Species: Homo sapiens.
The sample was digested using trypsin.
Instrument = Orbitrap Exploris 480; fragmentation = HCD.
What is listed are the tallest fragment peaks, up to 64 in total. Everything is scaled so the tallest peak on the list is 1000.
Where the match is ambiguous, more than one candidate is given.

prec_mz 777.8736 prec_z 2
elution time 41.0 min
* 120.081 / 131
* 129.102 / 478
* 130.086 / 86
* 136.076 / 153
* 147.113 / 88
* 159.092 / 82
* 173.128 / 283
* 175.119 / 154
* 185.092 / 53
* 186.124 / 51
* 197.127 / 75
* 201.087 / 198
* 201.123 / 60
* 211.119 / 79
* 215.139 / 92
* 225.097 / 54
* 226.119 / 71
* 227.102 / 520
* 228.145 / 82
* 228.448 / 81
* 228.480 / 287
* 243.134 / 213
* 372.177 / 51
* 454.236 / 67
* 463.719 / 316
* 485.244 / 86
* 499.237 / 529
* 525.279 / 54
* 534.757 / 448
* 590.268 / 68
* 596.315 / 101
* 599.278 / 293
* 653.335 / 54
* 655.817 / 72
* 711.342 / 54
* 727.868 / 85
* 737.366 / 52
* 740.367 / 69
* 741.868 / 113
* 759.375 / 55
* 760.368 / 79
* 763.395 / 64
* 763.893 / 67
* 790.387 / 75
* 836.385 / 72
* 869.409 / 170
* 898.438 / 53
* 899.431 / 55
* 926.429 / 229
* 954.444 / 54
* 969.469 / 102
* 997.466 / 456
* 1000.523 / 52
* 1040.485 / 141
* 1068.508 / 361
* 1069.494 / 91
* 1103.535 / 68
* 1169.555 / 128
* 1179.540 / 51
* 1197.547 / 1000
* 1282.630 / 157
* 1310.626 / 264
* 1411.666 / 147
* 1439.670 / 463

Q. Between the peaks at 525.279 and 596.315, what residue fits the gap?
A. The peaks are 71.036 apart, matching alanine (A) with residue mass 71.037.

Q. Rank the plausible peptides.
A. ARPEAAGSEGAAELEP
Posterior probability: 99%

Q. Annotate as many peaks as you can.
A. 201.087 is EA internal; 211.119 is b2-NH3; 215.139 is EL-CO internal; 227.102 is y2-H2O; 228.145 is b2; 243.134 is EL internal; 372.177 is ELE internal; 454.236 is b4; 463.719 is b10²⁺; 499.237 is b11²⁺; 525.279 is b5; 534.757 is b12²⁺; 590.268 is b13-H2O²⁺; 596.315 is b6; 599.278 is b13²⁺; 653.335 is b7; 655.817 is b14²⁺; 711.342 is b15-H2O²⁺; 740.367 is b8; 869.409 is b9; 898.438 is a10; 926.429 is b10; 969.469 is a11; 997.466 is b11; 1068.508 is b12; 1169.555 is a13; 1179.540 is b13-H2O; 1197.547 is b13; 1282.630 is a14; 1310.626 is b14; 1439.670 is b15